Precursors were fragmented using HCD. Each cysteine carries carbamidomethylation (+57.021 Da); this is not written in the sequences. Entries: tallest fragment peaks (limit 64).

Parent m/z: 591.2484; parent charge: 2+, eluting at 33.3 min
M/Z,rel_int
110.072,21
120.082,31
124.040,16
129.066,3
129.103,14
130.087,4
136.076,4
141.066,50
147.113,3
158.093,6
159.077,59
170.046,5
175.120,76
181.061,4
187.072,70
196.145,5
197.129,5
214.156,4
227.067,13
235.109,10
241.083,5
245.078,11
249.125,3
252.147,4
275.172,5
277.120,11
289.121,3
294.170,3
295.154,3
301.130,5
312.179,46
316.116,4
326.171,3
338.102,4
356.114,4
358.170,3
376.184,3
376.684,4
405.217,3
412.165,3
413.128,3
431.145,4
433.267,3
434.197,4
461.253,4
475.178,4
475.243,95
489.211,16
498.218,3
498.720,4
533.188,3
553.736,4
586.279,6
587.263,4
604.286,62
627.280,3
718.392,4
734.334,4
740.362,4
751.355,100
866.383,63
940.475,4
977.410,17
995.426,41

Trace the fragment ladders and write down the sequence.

The precursor has m/z 591.2484 and charge 2+, which gives a neutral mass of 1180.482 Da.

y series read C-terminus first; origin at water plus a proton (19.018):
y1 175.120: +156.102 = R
y2 312.179: +137.059 = H
y3 475.243: +163.064 = Y
y4 604.286: +129.043 = E
y5 751.355: +147.069 = F
y6 866.383: +115.028 = D
y7 995.426: +129.043 = E
From the final y ion to the full peptide (MH+): 186.06 = tentatively W, or A + D, or E + G, order unknown

b series, read from the N-terminus, beginning at a proton (1.007):
b ion 187.072: +186.065 = tentatively W, or A + D, or E + G, order unknown
b ion 316.116: +129.044 = E
b ion 431.145: +115.029 = D

The steps fix [gap 186.065]EDFEYHR, where a mass stands for residues that they leave open.

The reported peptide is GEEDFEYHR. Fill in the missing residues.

GE accounts for the 186.065 gap (calc. 186.064).
The peptide's calculated mass is 1180.479 Da.

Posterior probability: 0.99
Fragment annotation:
175.12,y1
312.18,y2
475.24,y3
604.29,y4
751.36,y5
376.18,y5++
866.38,y6
995.43,y7
498.22,y7++
187.07,b2
316.12,b3
431.15,b4
158.09,y1-NH3
294.17,y2-H2O
295.15,y2-NH3
586.28,y4-H2O
587.26,y4-NH3
734.33,y5-NH3
977.41,y7-H2O
489.21,y7-H2O++
553.74,y8-H2O++
413.13,b4-H2O
159.08,a2
227.07,ED-H2O internal
245.08,ED internal
249.13,FE-CO internal
277.12,FE internal
301.13,YH internal
110.07,immonium H
120.08,immonium F
136.08,immonium Y
498.72,y7++ 13C